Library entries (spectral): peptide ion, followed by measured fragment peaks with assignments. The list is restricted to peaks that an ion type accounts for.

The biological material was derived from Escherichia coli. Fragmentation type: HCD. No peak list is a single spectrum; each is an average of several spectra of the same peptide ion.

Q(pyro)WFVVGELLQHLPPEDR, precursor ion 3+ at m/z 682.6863
120.08,100% = imm. F
613.29,92% = y5
445.19,58% = b3
702.37,31% = y12²⁺
751.90,27% = y13²⁺
863.43,25% = y7
726.38,22% = y6
175.12,19% = y1
516.25,17% = a4
544.26,15% = b4
219.15,15% = internal-FV-CO
417.19,15% = a3
290.15,14% = y2
300.16,13% = internal-GEL
991.49,11% = y8
298.12,10% = b2
595.28,5% = y5-H2O
801.43,5% = y14²⁺
129.10,5% = internal-VG-CO
1104.57,5% = y9
609.34,5% = y10²⁺
242.15,5% = internal-LQ
432.22,5% = y7²⁺
413.24,4% = internal-GELL
187.07,4% = internal-GE
286.14,4% = internal-VGE
399.22,4% = internal-VGEL
247.14,4% = internal-FV
270.12,4% = a2
487.74,4% = y8-NH3²⁺
552.79,4% = y9²⁺
596.27,3% = y5-NH3
251.15,3% = internal-HL
110.07,3% = imm. H
974.46,3% = y8-NH3
487.25,3% = y8-H2O²⁺
266.12,2% = internal-QH
223.16,2% = internal-HL-CO
157.10,2% = internal-VG
643.33,2% = b5
496.25,1% = y8²⁺
439.18,1% = internal-PPED
Confidence in the match: 99%